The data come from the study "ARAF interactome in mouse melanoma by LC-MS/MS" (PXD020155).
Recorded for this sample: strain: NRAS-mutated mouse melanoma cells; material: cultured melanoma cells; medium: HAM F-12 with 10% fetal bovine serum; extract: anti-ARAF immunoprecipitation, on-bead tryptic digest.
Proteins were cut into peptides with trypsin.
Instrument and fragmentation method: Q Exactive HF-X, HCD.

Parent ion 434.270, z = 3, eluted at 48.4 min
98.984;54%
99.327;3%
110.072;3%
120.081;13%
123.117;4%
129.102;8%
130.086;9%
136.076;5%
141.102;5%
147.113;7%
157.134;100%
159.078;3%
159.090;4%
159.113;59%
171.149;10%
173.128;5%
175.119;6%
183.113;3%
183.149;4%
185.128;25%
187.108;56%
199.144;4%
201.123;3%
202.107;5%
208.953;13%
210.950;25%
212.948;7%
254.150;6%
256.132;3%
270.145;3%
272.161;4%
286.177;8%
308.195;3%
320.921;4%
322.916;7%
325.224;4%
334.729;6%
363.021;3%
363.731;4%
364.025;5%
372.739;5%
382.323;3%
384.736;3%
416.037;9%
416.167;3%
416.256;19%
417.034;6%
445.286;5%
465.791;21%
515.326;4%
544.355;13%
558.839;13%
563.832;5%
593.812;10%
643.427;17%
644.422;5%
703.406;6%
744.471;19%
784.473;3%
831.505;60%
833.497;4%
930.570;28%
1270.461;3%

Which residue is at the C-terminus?
K, that is, lysine.

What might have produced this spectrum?
ALSVVSTVVRAAK (confidence 0.99)

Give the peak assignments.
129.102 y1-18, 130.086 y1-17, 147.113 y1, 157.134 a2, 159.113 internal SV-28, 171.149 internal VV-28, 185.128 b2, 187.108 internal SV, 199.144 internal VV, 201.123 y2-17, 254.150 b3-18, 272.161 b3, 286.177 internal SVV, 363.731 y7-18^2, 372.739 y7^2, 416.256 y8^2, 445.286 y4, 465.791 y9^2, 515.326 y10^2, 544.355 y5, 558.839 y11^2, 643.427 y6, 744.471 y7, 831.505 y8, 930.570 y9

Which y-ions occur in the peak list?
y1, y4, y5, y6, y7, y8, y9, y10 and y11.